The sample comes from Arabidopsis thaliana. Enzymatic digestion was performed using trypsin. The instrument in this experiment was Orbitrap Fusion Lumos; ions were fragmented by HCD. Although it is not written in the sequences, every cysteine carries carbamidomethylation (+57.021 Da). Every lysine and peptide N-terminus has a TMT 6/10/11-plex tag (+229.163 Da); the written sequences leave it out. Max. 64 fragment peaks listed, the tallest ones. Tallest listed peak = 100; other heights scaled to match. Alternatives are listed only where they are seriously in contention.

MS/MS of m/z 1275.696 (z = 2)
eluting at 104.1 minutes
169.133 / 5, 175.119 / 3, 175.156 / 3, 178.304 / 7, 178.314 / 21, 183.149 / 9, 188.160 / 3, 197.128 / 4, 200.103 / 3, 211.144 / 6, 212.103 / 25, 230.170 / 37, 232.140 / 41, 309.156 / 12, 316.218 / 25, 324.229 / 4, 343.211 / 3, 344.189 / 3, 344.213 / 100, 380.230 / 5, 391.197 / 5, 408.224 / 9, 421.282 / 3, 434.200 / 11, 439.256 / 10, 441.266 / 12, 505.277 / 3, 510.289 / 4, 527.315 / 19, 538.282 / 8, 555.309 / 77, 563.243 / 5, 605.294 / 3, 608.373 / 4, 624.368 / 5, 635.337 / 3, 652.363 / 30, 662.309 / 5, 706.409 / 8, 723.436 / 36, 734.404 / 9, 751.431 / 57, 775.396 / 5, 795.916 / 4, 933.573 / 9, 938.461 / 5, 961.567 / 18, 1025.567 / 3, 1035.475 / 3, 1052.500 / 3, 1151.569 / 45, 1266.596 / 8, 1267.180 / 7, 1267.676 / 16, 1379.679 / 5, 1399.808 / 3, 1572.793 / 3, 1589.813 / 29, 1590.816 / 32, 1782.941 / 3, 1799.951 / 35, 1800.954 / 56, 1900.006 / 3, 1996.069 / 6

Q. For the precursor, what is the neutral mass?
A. Result 2549.377 Da; calc: (m/z − 1.00728) × 2.

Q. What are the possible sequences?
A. NPNPVPIPLIDVNYLVESDGR, confident

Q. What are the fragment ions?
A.
344.213  b1
555.309  b3
751.431  b5
1800.954  y16 isotope
1151.569  y10
232.140  y2
230.170  cleaved tag
723.436  a5
1799.951  y16
1590.816  y14 isotope
652.363  b4
1589.813  y14
212.103  int(PN)
316.218  a1
527.315  a3
961.567  b7
1267.676  prec-NH3++ isotope
441.266  b2
309.156  int(PNP)
434.200  y4
439.256  int(PLID)
183.149  int(PI-CO)
734.404  b5-NH3
933.573  a7
408.224  int(PNPV)
1266.596  y11
538.282  b3-NH3
1267.180  prec-NH3++
211.144  int(PI)
1996.069  y18
662.309  y6
391.197  int(NYL)
169.133  int(PV-CO)
624.368  a4
775.396  y7
563.243  y5
938.461  y8
1379.679  y12
324.229  int(IPL)
197.128  int(PV)
1782.941  y16-NH3
1052.500  y9
175.119  y1
1035.475  y9-NH3
635.337  b4-NH3
421.282  int(PIPL)
1572.793  y14-NH3
505.277  int(PNPVP)
1399.808  b11

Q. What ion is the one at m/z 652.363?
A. The ion b4 gives the peak at m/z 652.363; it corresponds to the first 4 residues (NPNP), charge 1+.

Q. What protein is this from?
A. (thale cress) hypothetical protein (AT9943_LOCUS9383, A0A7G2EKA0), residues 93 to 113; it is shared, with other genes numbering 2.